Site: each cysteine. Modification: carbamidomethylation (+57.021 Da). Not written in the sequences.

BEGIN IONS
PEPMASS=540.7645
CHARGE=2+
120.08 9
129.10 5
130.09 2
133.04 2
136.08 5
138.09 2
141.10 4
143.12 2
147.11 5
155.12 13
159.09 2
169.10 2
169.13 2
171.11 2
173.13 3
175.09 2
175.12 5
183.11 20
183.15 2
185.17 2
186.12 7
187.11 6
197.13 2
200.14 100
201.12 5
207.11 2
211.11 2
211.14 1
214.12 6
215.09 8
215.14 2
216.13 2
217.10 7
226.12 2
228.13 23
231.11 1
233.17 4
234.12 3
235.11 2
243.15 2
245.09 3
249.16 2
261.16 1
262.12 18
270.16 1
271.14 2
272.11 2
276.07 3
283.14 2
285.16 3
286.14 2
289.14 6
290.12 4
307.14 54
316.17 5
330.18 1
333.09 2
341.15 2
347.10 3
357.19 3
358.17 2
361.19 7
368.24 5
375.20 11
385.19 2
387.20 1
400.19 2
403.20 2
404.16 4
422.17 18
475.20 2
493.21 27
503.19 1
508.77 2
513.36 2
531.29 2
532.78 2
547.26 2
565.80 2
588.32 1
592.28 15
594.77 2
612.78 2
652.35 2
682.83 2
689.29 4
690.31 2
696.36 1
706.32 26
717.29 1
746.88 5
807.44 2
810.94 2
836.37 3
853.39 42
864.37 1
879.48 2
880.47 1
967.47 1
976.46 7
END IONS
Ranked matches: {"NLFNVADCK": 0.99}
Modified residues: only the fixed ones
Chemical formula: C46H73N13O15S
Share of listed intensity explained: 70%
Bonds covered: 7 of 8
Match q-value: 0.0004
Protein match: Eukaryotic translation initiation factor 3 subunit B (MGAL_10B008945, A0A8B6GEQ8)
Residues: 383-391
Measured neutral mass: 1079.514 Da
Stretches of unproven order: N1-L2
Assignments:
147.11 y1
307.14 y2
422.17 y3
493.21 y4
592.28 y5
706.32 y6
853.39 y7
228.13 b2
375.20 b3
588.32 b5
129.10 y1-H2O
130.09 y1-NH3
289.14 y2-H2O
290.12 y2-NH3
404.16 y3-H2O
475.20 y4-H2O
689.29 y6-NH3
836.37 y7-NH3
211.11 b2-NH3
357.19 b3-H2O
358.17 b3-NH3
200.14 a2
143.12 internal-VA-CO
171.11 internal-VA
186.12 internal-NV-CO
214.12 internal-NV
233.17 internal-LF-CO
234.12 internal-FN-CO
261.16 internal-LF
262.12 internal-FN
276.07 internal-DC
285.16 internal-NVA
286.14 internal-VAD
347.10 internal-ADC
361.19 internal-FNV
400.19 internal-NVAD
120.08 immonium F
133.04 immonium C(cam)

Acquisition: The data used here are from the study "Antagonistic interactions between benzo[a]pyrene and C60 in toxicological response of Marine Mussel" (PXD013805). The sample analysed here came from Mytilus galloprovincialis. Digestive gland homogenised in RIPA buffer; 100 µg protein digested by FASP with trypsin, STAGE-tip cleanup; nano RSLC separation, positive ESI on Orbitrap Velos Pro, data-dependent top-10 CID, label-free. Conditions of this sample: material: digestive gland. The protein sample was treated with trypsin for digestion. Spectra were acquired on LTQ Orbitrap Velos.